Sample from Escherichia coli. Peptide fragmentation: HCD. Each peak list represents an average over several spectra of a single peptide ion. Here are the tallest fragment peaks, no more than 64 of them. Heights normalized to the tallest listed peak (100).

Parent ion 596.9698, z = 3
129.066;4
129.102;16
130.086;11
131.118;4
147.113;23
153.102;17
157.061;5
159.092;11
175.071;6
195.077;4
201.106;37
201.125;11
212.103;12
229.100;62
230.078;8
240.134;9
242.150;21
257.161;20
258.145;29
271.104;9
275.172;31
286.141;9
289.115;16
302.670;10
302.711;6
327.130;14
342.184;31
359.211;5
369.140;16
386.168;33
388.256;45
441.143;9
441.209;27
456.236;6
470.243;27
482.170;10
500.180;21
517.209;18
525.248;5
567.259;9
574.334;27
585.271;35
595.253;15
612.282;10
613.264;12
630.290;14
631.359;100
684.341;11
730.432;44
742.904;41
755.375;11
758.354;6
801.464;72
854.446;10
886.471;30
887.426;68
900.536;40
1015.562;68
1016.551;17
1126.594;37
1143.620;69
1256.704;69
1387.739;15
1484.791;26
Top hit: SSNPM(ox)LQDVAVGWLQK
How sure: near certain
Modified residues: oxidation on M5
Chemical formula: C78H125N21O25S
Calculated mass: 1787.8876 Da
Bonds covered: 14 of 15
Matched peaks: 129.102 [y1-H2O], 130.086 [y1-NH3], 147.113 [y1], 157.061 [b2-H2O], 159.092 [Imm-W], 175.071 [b2], 212.103 [internal NP], 242.150 [internal LQ], 257.161 [y2-H2O], 258.145 [y2-NH3], 271.104 [b3-H2O], 275.172 [y2], 286.141 [internal DVA], 289.115 [b3], 369.140 [b4-NH3], 386.168 [b4], 388.256 [y3], 574.334 [y4], 631.359 [y5], 730.432 [y6], 801.464 [y7], 900.536 [y8], 1015.562 [y9], 1016.551 [y9 M+1], 1126.594 [y10-NH3], 1143.620 [y10], 1256.704 [y11]